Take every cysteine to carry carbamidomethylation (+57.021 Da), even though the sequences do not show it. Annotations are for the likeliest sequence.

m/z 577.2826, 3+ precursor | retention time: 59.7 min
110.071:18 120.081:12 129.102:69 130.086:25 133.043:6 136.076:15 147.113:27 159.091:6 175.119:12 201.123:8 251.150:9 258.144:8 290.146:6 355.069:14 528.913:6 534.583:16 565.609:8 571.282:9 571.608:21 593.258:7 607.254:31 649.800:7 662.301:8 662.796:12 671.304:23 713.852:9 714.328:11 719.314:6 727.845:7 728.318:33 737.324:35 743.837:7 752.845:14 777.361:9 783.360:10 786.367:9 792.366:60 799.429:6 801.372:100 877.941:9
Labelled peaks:
| m/z | ion |
|---|---|
| 129.102 | y1-H2O |
| 130.086 | y1-NH3 |
| 136.076 | imm Y |
| 147.113 | y1 |
| 201.123 | int(IS) |
| 258.144 | y2-H2O |
| 534.583 | y13^3+ |
| 571.282 | precursor-H2O^3+ |
| 571.608 | precursor-NH3^3+ |
| 662.301 | b11-H2O^2+ |
| 662.796 | b11-NH3^2+ |
| 671.304 | b11^2+ |
| 727.845 | b12^2+ |
| 743.837 | y12-H2O^2+ |
| 752.845 | y12^2+ |
| 783.360 | b13-H2O^2+ |
| 792.366 | b13^2+ |
| 801.372 | y13^2+ |
Likeliest peptide: KPYQLISQESEIEK and a calcium ion in place of two protons (+37.947 Da), position not fixed by the fragments (40%)
Neutral mass: 1728.826 Da

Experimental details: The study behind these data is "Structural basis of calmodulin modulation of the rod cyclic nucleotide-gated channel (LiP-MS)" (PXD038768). The material is from Bos taurus. The sample: material: rod outer segment membranes. The proteins had been digested by trypsin. The peptide ions were fragmented by HCD; the mass spectrometer was Orbitrap Exploris 480.